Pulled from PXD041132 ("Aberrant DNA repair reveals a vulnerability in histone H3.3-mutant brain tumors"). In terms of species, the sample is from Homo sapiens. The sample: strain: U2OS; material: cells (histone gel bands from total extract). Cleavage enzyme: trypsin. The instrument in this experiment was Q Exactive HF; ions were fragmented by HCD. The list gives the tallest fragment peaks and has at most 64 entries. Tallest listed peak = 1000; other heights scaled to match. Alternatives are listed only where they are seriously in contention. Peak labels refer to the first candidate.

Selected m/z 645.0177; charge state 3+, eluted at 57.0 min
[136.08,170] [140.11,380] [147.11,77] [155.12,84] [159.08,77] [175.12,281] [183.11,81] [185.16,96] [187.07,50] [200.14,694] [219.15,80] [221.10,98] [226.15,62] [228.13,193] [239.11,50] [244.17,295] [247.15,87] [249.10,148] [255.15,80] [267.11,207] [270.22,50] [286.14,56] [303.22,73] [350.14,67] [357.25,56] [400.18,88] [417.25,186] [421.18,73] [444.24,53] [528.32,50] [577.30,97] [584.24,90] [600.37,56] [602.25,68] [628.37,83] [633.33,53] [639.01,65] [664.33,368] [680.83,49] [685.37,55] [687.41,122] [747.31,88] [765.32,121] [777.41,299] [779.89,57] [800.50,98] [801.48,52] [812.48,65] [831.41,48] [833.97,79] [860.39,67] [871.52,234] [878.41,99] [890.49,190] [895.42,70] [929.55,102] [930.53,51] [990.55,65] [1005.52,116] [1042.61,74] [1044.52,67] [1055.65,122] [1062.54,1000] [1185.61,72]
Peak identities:
136.08 → Y immonium
147.11 → y1
226.15 → y2-H2O
239.11 → a2
244.17 → y2
249.10 → b2-H2O
267.11 → b2
350.14 → b3-H2O
357.25 → y3
421.18 → b4-H2O
444.24 → internal LSKD
528.32 → y9^2
584.24 → b5-H2O
600.37 → y5
602.25 → b5
639.01 → prec-H2O^3
687.41 → y6
747.31 → b6-H2O
765.32 → b6
779.89 → b13-H2O^2
800.50 → y7
833.97 → y14^2
860.39 → b7-H2O
871.52 → y8
878.41 → b7
1044.52 → b8-H2O
1055.65 → y9
1062.54 → b8
Best candidate: EHTAYYIK(prop)ALSKDLPK
Reliability: 90%
Competing matches: nothing close
Modified residues: propionylation on K8
Elemental formula: C90H141N21O26
Precursor mass error: -2.3 ppm
Explained intensity: 45%
Bonds covered: 11 of 15
From protein: Cytochrome b-c1 complex subunit 1, mitochondrial (UQCRC1, P31930)
Protein positions: 127-142
Taxon: Homo sapiens